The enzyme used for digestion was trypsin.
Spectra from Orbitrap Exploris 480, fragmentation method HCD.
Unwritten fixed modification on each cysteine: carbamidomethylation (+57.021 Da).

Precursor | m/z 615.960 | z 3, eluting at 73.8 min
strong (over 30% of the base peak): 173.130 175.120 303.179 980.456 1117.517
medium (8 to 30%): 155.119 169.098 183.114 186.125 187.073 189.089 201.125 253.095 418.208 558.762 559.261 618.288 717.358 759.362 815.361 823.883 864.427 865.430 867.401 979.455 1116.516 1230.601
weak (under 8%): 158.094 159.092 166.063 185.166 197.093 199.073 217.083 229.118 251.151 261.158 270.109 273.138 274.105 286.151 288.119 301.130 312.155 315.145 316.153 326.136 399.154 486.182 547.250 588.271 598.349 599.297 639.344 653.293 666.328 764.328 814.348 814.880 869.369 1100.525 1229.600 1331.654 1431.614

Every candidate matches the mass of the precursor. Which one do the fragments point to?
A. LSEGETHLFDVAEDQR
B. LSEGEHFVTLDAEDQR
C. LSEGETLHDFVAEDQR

Answer: C (LSEGETLHDFVAEDQR). b and y ions with a match: 9 for A, 7 for B and 12 for C.

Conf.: firm
Assignments: y1-NH3 = 158.09, a2 = 173.13, y1 = 175.12, b2-H2O = 183.11, internal EG = 187.07, internal SE-CO = 189.09, internal SE-H2O = 199.07, b2 = 201.13, internal SE = 217.08, internal LH = 251.15, internal HD = 253.10, internal GET-H2O = 270.11, internal SEG = 274.11, y2-NH3 = 286.15, internal GET = 288.12, y2 = 303.18, b3-H2O = 312.16, y3 = 418.21, y4 = 547.25, y9²⁺ = 558.76, y5 = 618.29, y6 = 717.36, y7 = 864.43, y8 = 979.46, y9 = 1116.52, y10 = 1229.60